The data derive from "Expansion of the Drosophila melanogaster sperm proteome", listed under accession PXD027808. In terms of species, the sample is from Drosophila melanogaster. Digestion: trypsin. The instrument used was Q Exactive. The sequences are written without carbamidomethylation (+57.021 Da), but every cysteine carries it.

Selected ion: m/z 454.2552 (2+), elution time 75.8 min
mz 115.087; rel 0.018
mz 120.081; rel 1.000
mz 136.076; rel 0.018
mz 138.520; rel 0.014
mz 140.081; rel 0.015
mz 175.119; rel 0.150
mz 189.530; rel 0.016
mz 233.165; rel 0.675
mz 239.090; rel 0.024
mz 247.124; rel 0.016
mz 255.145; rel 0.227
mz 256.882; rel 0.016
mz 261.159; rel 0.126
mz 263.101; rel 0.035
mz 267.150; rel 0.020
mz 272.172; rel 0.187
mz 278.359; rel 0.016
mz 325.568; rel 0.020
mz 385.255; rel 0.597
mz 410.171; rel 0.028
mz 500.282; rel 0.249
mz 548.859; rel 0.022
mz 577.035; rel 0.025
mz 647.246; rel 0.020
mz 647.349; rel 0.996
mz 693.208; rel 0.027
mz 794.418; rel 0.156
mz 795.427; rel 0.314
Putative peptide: LFFDIPR [confident, 99%]
Formula: C45H66N10O10; Calculated monoisotopic mass: 906.4963 Da; Mass error: -0.5 ppm; Intensity explained: 88%; Bonds covered: 6 of 6; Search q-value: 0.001; Protein: Male fertility factor kl5 (kl-5, Q5LJN5); Taxon: Drosophila melanogaster; Neutral mass: 906.496 Da
Peak assignments:
mz 115.087; rel 0.018; ion unassigned
mz 120.081; rel 1.000; ion immonium F
mz 136.076; rel 0.018; ion unassigned
mz 138.520; rel 0.014; ion unassigned
mz 140.081; rel 0.015; ion unassigned
mz 175.119; rel 0.150; ion y(1)
mz 189.530; rel 0.016; ion unassigned
mz 233.165; rel 0.675; ion a(2)
mz 239.090; rel 0.024; ion unassigned
mz 247.124; rel 0.016; ion unassigned
mz 255.145; rel 0.227; ion y(2)-NH3
mz 256.882; rel 0.016; ion unassigned
mz 261.159; rel 0.126; ion b(2)
mz 263.101; rel 0.035; ion FD internal
mz 267.150; rel 0.020; ion unassigned
mz 272.172; rel 0.187; ion y(2)
mz 278.359; rel 0.016; ion unassigned
mz 325.568; rel 0.020; ion unassigned
mz 385.255; rel 0.597; ion y(3)
mz 410.171; rel 0.028; ion FFD internal
mz 500.282; rel 0.249; ion y(4)
mz 548.859; rel 0.022; ion unassigned
mz 577.035; rel 0.025; ion unassigned
mz 647.246; rel 0.020; ion unassigned
mz 647.349; rel 0.996; ion y(5)
mz 693.208; rel 0.027; ion unassigned
mz 794.418; rel 0.156; ion y(6)
mz 795.427; rel 0.314; ion unassigned